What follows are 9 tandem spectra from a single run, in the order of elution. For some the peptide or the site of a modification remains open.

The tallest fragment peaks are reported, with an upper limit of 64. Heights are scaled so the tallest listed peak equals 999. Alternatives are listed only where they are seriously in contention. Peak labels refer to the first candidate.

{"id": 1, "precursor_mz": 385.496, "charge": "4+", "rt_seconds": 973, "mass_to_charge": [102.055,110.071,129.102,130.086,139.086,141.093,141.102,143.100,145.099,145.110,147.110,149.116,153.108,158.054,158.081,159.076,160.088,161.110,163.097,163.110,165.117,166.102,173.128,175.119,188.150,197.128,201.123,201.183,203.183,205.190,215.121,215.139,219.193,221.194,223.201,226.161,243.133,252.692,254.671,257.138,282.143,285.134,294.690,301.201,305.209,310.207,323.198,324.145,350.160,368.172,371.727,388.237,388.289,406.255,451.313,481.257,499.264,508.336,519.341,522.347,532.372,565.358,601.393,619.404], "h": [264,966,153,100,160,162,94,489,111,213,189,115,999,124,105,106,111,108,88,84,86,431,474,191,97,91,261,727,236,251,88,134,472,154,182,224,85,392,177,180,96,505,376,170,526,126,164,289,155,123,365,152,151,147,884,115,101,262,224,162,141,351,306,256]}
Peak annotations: {"451.313": "y(1) +K[iTRAQ8plex]", "226.161": "y(1)++", "508.336": "y(2) +G", "254.671": "y(2)++", "565.358": "y(3) +G", "532.372": "b(2) +K[iTRAQ8plex]V", "619.404": "b(3) +S", "310.207": "b(3)++", "601.393": "b(3)-H2O", "301.201": "b(3)-H2O++", "102.055": "immonium E", "305.209": "tag ion"}
Ranking: {"K[iTRAQ8plex]VSLELGGK[iTRAQ8plex]": 0.30}

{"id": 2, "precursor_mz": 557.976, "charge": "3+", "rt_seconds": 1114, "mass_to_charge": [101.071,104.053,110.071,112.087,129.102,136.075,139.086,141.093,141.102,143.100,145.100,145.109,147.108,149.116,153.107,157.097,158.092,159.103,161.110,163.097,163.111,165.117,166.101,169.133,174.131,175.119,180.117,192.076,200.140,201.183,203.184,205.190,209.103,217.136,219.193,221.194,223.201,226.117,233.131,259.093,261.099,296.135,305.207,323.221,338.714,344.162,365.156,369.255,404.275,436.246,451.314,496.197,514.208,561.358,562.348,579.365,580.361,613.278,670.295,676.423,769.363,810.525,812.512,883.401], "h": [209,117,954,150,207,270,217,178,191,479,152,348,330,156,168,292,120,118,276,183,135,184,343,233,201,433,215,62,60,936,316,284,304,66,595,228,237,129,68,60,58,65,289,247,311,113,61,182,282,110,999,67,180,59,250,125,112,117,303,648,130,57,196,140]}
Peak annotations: {"451.314": "y(1) +K[iTRAQ8plex]", "579.365": "y(2) +Q", "676.423": "y(3) +P", "338.714": "y(3)++", "209.103": "b(2) +AH", "296.135": "b(3) +S", "514.208": "b(5) +SM", "613.278": "b(6) +V", "670.295": "b(7) +G", "769.363": "b(8) +V", "883.401": "b(9) +N", "562.348": "y(2)-NH3", "365.156": "b(4)-H2O", "496.197": "b(5)-H2O", "101.071": "immonium Q", "104.053": "immonium M", "110.071": "immonium H"}
Ranking: {"AHSSMVGVNLPQK[iTRAQ8plex]": 0.99}

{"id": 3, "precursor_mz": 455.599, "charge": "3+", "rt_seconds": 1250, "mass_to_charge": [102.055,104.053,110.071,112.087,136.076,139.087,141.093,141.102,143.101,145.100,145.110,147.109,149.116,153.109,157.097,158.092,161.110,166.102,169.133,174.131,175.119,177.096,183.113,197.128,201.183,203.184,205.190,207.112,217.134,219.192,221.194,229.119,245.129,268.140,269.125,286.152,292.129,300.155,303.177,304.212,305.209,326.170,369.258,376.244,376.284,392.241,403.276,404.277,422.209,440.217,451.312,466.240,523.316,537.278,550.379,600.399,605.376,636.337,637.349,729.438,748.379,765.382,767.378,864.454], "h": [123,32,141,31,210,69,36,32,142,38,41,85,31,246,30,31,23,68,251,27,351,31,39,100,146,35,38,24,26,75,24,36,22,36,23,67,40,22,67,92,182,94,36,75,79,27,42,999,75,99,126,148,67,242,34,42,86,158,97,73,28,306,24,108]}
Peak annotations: -
Ranking: not identified

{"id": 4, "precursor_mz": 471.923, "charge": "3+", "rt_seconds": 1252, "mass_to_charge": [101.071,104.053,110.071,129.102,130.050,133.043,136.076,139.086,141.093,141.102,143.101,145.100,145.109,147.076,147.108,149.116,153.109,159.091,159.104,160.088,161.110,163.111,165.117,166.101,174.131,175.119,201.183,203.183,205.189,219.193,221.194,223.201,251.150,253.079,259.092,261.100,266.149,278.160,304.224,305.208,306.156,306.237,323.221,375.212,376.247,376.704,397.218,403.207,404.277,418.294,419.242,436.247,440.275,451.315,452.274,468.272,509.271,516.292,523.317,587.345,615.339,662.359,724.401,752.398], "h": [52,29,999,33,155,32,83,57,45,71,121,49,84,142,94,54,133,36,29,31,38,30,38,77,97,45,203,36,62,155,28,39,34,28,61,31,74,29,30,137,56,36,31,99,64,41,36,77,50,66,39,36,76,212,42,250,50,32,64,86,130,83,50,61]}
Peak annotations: {"147.076": "y(1) +Q", "397.218": "y(3) +HL", "662.359": "y(6) +PPA", "468.272": "b(1) +[iTRAQ8plex]-Y", "615.339": "b(2) +F", "752.398": "b(3) +H", "376.704": "b(3)++", "509.271": "b(6)++ +PPA", "130.050": "y(1)-NH3", "440.275": "a(1)", "587.345": "a(2)", "724.401": "a(3)", "251.150": "int HL", "266.149": "int PPA", "306.156": "int PAH", "403.207": "int HPPA", "516.292": "int PPAHL", "101.071": "immonium Q", "110.071": "immonium H", "136.076": "immonium Y", "305.208": "tag ion"}
Ranking: {"[iTRAQ8plex]-YFHPPAHLQ": 0.90}
Cleavage: one end was not made by the enzyme

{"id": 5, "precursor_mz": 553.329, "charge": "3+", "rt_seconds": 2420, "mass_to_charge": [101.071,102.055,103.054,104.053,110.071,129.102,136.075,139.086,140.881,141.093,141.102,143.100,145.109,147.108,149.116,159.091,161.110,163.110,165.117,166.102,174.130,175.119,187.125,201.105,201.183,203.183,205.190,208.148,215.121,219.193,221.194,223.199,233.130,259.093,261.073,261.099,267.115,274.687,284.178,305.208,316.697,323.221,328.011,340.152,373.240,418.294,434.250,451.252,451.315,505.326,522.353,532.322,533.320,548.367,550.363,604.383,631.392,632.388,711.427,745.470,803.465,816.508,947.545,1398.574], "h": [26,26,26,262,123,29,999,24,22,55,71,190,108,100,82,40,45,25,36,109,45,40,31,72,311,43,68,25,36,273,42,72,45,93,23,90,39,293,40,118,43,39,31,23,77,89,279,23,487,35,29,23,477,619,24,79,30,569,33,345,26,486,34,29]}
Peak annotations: {"451.315": "y(1) +K[iTRAQ8plex]", "548.367": "y(2) +P", "274.687": "y(2)++", "711.427": "y(3) +Y", "434.250": "b(1) +[iTRAQ8plex]-E", "533.320": "b(2) +V", "632.388": "b(3) +V", "745.470": "b(4) +L", "816.508": "b(5) +A", "947.545": "b(6) +M", "505.326": "a(2)", "102.055": "immonium E", "104.053": "immonium M", "136.075": "immonium Y", "305.208": "tag ion"}
Ranking: {"[iTRAQ8plex]-EVVLAMYPK[iTRAQ8plex]": 0.99}
Cleavage: one end was not made by the enzyme

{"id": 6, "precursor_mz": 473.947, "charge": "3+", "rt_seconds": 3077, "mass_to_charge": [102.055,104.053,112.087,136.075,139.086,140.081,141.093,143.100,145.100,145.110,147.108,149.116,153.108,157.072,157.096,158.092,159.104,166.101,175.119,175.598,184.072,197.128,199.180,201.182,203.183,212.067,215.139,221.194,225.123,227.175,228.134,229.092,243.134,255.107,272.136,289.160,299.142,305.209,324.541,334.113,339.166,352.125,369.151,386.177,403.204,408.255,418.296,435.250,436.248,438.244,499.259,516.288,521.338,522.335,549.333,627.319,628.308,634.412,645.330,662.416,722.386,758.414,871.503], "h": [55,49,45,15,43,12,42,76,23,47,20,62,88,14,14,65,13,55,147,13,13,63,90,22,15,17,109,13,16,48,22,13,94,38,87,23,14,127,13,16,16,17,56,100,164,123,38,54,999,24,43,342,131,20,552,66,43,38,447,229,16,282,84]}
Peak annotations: -
Ranking: no reliable match

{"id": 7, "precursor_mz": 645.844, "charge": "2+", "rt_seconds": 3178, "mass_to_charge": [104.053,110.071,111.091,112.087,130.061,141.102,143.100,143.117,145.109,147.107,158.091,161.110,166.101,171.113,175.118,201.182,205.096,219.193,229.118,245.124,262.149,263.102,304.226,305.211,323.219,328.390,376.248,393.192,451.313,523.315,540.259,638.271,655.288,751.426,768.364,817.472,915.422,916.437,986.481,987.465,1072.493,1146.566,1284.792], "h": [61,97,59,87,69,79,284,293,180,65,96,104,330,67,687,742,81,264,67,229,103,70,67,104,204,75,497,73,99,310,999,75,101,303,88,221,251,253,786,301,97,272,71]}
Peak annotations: {"175.118": "y(1) +R", "262.149": "y(2) +S", "393.192": "y(3) +M", "540.259": "y(4) +F", "655.288": "y(5) +D", "768.364": "y(6) +I", "915.422": "y(7) +F", "376.248": "b(1) +[iTRAQ8plex]-A", "523.315": "b(2) +F", "751.426": "b(4) +ID", "158.091": "y(1)-NH3", "245.124": "y(2)-NH3", "229.118": "int ID", "263.102": "int DF", "104.053": "immonium M", "112.087": "immonium R-NH3", "305.211": "tag ion"}
Ranking: {"[iTRAQ8plex]-AFIDFMSR": 0.99}
Cleavage: one end was not made by the enzyme

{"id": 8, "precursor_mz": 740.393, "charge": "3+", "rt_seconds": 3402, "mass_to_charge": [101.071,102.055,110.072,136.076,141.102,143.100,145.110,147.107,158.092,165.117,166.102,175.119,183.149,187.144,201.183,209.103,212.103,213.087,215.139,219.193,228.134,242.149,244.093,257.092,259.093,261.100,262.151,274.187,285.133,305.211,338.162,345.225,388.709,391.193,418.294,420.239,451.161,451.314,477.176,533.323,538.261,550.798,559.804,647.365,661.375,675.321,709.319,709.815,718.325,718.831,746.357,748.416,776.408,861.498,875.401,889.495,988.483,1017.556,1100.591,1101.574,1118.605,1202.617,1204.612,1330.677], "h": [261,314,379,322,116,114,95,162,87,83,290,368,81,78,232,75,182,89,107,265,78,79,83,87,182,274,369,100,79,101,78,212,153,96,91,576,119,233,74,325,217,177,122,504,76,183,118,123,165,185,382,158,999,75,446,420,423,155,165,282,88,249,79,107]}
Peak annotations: {"175.119": "y(1) +R", "420.239": "b(1) +[iTRAQ8plex]-D", "533.323": "b(2) +L", "647.365": "b(3) +N", "776.408": "b(4) +E", "889.495": "b(5) +L", "1017.556": "b(6) +Q", "158.092": "y(1)-NH3", "748.416": "a(4)", "861.498": "a(5)", "101.071": "immonium Q", "102.055": "immonium E", "110.072": "immonium H", "305.211": "tag ion"}
Ranking: {"[iTRAQ8plex]-DLNELQALIEAHFENR isolated at M+3": 0.70, "[iTRAQ8plex]-DLNELQALIEAHFEN[Deamidated]R isolated at M+2": 0.10}
Either deamidation, or the instrument picked a heavier isotope.

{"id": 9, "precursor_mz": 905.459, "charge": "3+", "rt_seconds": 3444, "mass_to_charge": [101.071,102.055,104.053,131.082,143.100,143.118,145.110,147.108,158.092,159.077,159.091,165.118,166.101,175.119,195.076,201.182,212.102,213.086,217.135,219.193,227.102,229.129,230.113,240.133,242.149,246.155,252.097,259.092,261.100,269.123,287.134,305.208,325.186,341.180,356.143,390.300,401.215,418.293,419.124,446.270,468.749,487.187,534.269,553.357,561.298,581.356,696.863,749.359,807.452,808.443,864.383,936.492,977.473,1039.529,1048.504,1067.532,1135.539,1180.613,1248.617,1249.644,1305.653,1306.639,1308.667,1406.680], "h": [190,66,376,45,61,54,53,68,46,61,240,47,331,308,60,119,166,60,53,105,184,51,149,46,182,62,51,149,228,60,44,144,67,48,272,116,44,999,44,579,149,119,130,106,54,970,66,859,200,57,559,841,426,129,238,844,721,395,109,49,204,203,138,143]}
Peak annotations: {"175.119": "y(1) +R", "246.155": "y(2) +A", "446.270": "y(4) +SI", "561.298": "y(5) +N[Deamidated]", "749.359": "y(7) +GM", "864.383": "y(8) +D", "977.473": "y(9) +I", "1048.504": "y(10) +A", "1135.539": "y(11) +S", "1248.617": "y(12) +I", "1305.653": "y(13) +G", "1406.680": "y(14) +T", "418.293": "b(1) +[iTRAQ8plex]-I", "581.356": "b(2) +Y", "807.452": "b(4) +PE", "936.492": "b(5) +E", "1067.532": "b(6) +M", "1180.613": "b(7) +I", "1308.667": "b(8) +Q", "158.092": "y(1)-NH3", "229.129": "y(2)-NH3", "390.300": "a(1)", "553.357": "a(2)", "131.082": "int TG-CO", "159.077": "int TG", "212.102": "int QT-H2O", "227.102": "int PE", "230.113": "int QT", "242.149": "int IQ", "259.092": "int EE", "269.123": "int QTG-H2O", "287.134": "int QTG", "356.143": "int PEE", "419.124": "int DGMN[Deamidated]", "487.187": "int PEEM", "101.071": "immonium Q", "102.055": "immonium E", "104.053": "immonium M", "305.208": "tag ion"}
Ranking: {"[iTRAQ8plex]-IYPEEMIQTGISAIDGMN[Deamidated]SIAR": 0.99}

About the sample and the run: The protease here was trypsin. Mass spectrometer: Q Exactive.